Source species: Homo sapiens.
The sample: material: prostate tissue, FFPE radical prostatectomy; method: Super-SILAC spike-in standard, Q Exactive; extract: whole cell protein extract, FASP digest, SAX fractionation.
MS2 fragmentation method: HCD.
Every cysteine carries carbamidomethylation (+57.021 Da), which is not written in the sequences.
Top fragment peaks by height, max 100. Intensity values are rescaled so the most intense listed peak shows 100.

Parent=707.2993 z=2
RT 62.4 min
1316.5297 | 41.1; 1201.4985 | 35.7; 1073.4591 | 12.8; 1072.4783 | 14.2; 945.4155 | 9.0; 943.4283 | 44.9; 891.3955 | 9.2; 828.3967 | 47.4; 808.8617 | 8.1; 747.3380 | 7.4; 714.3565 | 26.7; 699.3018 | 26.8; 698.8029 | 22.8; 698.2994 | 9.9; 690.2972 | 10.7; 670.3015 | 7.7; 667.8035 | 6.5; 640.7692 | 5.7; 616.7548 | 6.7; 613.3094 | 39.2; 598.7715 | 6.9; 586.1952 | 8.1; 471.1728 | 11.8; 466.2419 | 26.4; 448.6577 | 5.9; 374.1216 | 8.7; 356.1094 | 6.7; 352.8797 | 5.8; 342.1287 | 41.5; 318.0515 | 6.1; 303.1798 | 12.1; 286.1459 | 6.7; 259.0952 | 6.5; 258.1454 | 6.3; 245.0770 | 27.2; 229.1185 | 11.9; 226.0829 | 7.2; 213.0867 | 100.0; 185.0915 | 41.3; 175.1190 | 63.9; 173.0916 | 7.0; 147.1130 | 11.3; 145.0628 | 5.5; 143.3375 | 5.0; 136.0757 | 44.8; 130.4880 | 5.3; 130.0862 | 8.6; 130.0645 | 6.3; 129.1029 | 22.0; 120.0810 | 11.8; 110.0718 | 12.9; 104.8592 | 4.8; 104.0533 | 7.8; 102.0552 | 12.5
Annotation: {"y1 +R": 175.12, "y2 +Q": 303.18, "y3 +Y": 466.24, "y4 +F": 613.31, "y5 +T": 714.36, "y6 +N": 828.40, "y7 +D": 943.43, "y8 +E": 1072.48, "y9 +E": 1201.50, "y10 +D": 1316.53, "b2 +PD": 213.09, "b3 +E": 342.13, "b4 +E": 471.17, "b5 +D": 586.20, "y2-NH3": 286.15, "a2": 185.09, "precursor-H2O(2+)": 698.30, "internal DE": 245.08, "internal DEE-H2O": 356.11, "internal DEE": 374.12, "E immonium": 102.06, "F immonium": 120.08, "Y immonium": 136.08}
Hits:
1) PDEEDNTFYQR	99%
Modified residues: none
Formula: C60H84N16O24
Error: -0.3 ppm
Intensity explained: 70%
Bond coverage: 10 of 10
Protein: Latexin (LXN, Q9BS40)
Location: 99-109
Protein's organism: Homo sapiens
Observed mass: 1412.584 Da
Residues whose order the peaks leave open: none